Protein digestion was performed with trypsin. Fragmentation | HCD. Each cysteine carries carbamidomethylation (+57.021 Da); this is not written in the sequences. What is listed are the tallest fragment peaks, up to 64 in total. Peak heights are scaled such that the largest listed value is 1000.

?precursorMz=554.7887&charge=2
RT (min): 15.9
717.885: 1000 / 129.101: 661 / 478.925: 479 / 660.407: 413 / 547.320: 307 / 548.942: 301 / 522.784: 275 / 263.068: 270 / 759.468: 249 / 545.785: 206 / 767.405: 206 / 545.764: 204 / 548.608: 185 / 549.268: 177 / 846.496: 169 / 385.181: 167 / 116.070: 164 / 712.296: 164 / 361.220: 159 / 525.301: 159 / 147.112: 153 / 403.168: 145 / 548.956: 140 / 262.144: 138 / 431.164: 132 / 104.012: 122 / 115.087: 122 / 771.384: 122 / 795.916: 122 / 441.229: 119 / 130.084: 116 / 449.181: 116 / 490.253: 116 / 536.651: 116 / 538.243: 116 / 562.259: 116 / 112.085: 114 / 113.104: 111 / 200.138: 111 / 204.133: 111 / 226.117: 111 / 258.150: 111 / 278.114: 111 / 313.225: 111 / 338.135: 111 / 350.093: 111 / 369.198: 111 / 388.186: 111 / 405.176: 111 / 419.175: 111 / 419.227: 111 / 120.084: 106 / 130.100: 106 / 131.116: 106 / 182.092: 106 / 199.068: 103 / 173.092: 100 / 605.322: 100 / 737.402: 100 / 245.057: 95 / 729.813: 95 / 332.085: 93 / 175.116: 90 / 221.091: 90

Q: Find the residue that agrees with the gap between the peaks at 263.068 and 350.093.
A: A gap of 87.025 fits serine (S), residue mass 87.032.

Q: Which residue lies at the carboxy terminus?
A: R, that is, arginine.

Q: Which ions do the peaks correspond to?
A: {"y1": 175.116, "y2": 262.144, "y5": 547.320, "y6": 660.407, "y7": 759.468, "y8": 846.496, "b2": 263.068, "b3": 350.093, "b5": 562.259, "b2-H2O": 245.057, "b3-H2O": 332.085, "b4-H2O": 431.164, "precursor-CH4SO²⁺": 522.784, "precursor-H2O²⁺": 545.785}

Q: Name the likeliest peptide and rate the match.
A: M(+15.99)DSVITALSR, 99%

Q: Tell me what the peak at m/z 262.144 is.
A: The m/z 262.144 peak is y2, meaning the last 2 residues (SR), charge 1+.

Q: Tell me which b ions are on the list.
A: b2, b3 and b5.